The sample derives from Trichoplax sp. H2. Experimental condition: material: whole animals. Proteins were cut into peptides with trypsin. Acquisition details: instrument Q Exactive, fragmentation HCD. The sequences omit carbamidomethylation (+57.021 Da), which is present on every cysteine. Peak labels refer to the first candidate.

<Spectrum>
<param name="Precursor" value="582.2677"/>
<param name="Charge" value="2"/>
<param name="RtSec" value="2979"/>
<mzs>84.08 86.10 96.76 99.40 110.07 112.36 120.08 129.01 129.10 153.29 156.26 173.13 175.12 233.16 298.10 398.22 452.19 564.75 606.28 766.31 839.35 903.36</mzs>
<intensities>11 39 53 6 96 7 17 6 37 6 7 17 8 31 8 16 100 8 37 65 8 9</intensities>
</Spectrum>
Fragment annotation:
ion	m/z
L/I immonium	86.10
H immonium	110.07
F immonium	120.08
y(1)	175.12
a(2)	233.16
int. HC	298.10
b(3)	398.22
y(8)^2	452.19
y(6)	606.28
y(7)	766.31
y(8)	903.36
Interpretation: LFHCSN(deam)ATGR
Certainty: moderate, 65%
Runners-up: none of these (very low, 35%)
Observed mass: 1162.521 Da